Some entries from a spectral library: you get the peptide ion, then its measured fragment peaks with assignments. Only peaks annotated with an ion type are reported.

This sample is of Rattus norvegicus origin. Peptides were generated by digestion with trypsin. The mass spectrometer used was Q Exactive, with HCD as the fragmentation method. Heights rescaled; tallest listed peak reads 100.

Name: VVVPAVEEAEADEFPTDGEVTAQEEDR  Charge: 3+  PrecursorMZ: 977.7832
```
171.15 / 19 (a2);
175.12 / 24 (y1);
199.14 / 53 (b2);
268.16 / 19 (int. VPA);
298.21 / 16 (b3);
314.13 / 21 (int. PTD);
397.21 / 16 (int. PAVE);
466.30 / 16 (b5);
500.20 / 28 (int. PTDGE);
526.25 / 17 (int. PAVEE);
548.23 / 21 (y4);
599.27 / 14 (int. PTDGEV);
676.29 / 25 (y5);
723.82 / 42 (y13^2+);
797.36 / 29 (y14^2+);
848.37 / 85 (y7);
947.44 / 53 (y8);
1076.49 / 15 (y9);
1133.50 / 59 (y10);
1248.53 / 32 (y11);
1349.59 / 24 (y12);
1428.61 / 15 (y13-H2O);
1429.62 / 18 (y13-H2O M+1);
1446.63 / 100 (y13)
```
Reliability: 99%

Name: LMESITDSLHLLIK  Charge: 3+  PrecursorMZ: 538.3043
```
147.11 / 28 (y1);
173.13 / 37 (int. SI-CO);
189.09 / 7 (int. ES-CO);
199.07 / 16 (int. ES-H2O);
201.12 / 15 (int. SI);
215.14 / 6 (int. IT);
217.08 / 21 (int. ES);
217.14 / 100 (a2);
233.10 / 17 (int. ME-CO);
245.13 / 25 (b2);
251.15 / 9 (int. LH);
260.20 / 18 (y2);
261.09 / 22 (int. ME);
330.11 / 11 (int. MES-H2O);
338.18 / 6 (int. SLH);
348.12 / 12 (int. MES);
364.23 / 11 (int. LHL);
373.28 / 13 (y3);
412.27 / 5 (y7^2+);
451.27 / 7 (int. SLHL);
453.21 / 6 (int. DSLH);
477.32 / 7 (int. LHLL);
486.36 / 17 (y4);
520.31 / 21 (y9^2+);
620.37 / 10 (y11^2+);
623.42 / 25 (y5);
675.89 / 7 (y12-H2O^2+);
676.39 / 7 (y12-H2O^2+ M+1);
736.51 / 8 (y6);
823.54 / 24 (y7);
938.57 / 38 (y8);
1021.61 / 5 (y9-H2O);
1039.61 / 73 (y9);
1152.70 / 8 (y10);
1239.73 / 14 (y11)
```
Reliability: 99%

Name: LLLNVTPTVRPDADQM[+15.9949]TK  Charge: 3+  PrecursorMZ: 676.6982
```
147.11 / 13 (y1);
199.18 / 100 (a2);
227.17 / 69 (b2);
248.16 / 14 (y2);
315.17 / 9 (int. NVT);
327.20 / 16 (int. LNV);
341.22 / 10 (int. LLN);
440.29 / 7 (int. LLNV);
459.26 / 9 (y4-CH4SO);
506.23 / 9 (y4-NH3);
523.25 / 15 (y4);
645.32 / 7 (y6-CH4SO);
655.84 / 31 (y12-CH4SO^2+);
666.36 / 8 (int. PTVRPD);
687.84 / 58 (y12^2+);
706.36 / 33 (y13-CH4SO^2+);
709.32 / 10 (y6);
738.36 / 47 (y13^2+);
738.86 / 47 (y13^2+ M+1);
755.90 / 18 (y14-CH4SO^2+);
787.90 / 27 (y14^2+);
812.92 / 28 (y15-CH4SO^2+);
844.92 / 43 (y15^2+);
869.46 / 26 (y16-CH4SO^2+);
901.46 / 30 (y16^2+);
901.96 / 38 (y16^2+ M+1);
921.41 / 8 (y8);
1310.66 / 18 (y12-CH4SO);
1374.67 / 18 (y12)
```
Reliability: 99%

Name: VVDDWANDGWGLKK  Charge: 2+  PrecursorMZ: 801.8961
```
147.11 / 11 (y1);
159.09 / 36 (immonium W);
171.15 / 100 (a2);
199.14 / 46 (b2);
275.21 / 17 (y2);
287.10 / 8 (int. NDG);
301.13 / 4 (int. GWG);
302.11 / 8 (int. DW);
314.17 / 15 (b3);
330.13 / 14 (int. VDD);
388.29 / 4 (y3);
417.14 / 17 (int. DDW);
429.20 / 27 (b4);
445.31 / 30 (y4);
488.18 / 10 (int. DDWA);
516.21 / 9 (int. VDDW);
587.28 / 13 (a5);
587.80 / 13 (y10^2+);
615.28 / 7 (b5);
631.39 / 11 (y5);
645.31 / 8 (y11^2+);
688.41 / 61 (y6);
702.83 / 20 (y12^2+);
752.36 / 12 (y13^2+);
900.46 / 8 (y8-NH3);
917.48 / 56 (y8);
971.49 / 9 (y9-NH3);
988.52 / 78 (y9);
1174.59 / 33 (y10);
1289.62 / 22 (y11);
1386.63 / 12 (y12-H2O);
1387.63 / 15 (y12-NH3);
1404.65 / 68 (y12)
```
Reliability: 99%

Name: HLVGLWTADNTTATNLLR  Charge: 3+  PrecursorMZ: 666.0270
```
159.09 / 100 (immonium W);
175.12 / 27 (y1);
223.15 / 26 (a2);
251.15 / 34 (b2);
332.21 / 20 (b3-H2O);
515.33 / 14 (y4);
520.32 / 32 (b5);
616.38 / 43 (y5);
687.41 / 71 (y6);
706.40 / 36 (b6);
788.46 / 57 (y7);
889.50 / 21 (y8);
986.53 / 15 (y9-NH3);
1003.54 / 18 (y9);
1118.58 / 18 (y10)
```
Reliability: 99%